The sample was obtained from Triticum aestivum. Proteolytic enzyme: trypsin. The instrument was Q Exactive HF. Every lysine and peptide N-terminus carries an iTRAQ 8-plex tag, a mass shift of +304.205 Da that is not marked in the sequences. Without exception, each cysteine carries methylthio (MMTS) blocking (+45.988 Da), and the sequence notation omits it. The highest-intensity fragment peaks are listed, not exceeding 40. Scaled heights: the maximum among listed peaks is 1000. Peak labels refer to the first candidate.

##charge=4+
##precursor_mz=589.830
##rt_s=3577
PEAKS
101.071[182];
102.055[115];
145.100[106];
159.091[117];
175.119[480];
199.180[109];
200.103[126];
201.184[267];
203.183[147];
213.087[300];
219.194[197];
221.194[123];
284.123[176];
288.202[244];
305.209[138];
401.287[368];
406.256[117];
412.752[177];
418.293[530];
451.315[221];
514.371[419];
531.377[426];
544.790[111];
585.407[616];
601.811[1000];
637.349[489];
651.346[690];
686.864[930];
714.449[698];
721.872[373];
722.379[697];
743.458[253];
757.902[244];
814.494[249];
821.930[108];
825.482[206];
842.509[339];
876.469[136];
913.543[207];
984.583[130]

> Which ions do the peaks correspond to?
y1 (175.119); y2 (288.202); y3 (401.287); y4 (514.371); y5 (585.407); y6 (714.449); y7 (842.509); y8 (913.543); y9 (984.583); b1 (406.256); b7²⁺ (544.790); b8²⁺ (601.811); b9²⁺ (651.346); b10²⁺ (686.864); b11²⁺ (722.379); b12²⁺ (757.902); b13²⁺ (821.930); y7-NH3 (825.482); y7-H2O²⁺ (412.752); int AQ (200.103); imm Q (101.071); imm E (102.055); imm W (159.091); intact tag (305.209)

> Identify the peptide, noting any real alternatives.
* TWGGRPENVAAAQEALLLR | 99%

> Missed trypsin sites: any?
Count: 0.

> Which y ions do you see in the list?
y1, y2, y3, y4, y5, y6, y7, y8 and y9.

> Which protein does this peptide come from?
Fructose-bisphosphate aldolase (FBA6, A0A9R1GUC0), residues 338 to 356 (not unique: other genes encoding it, 4).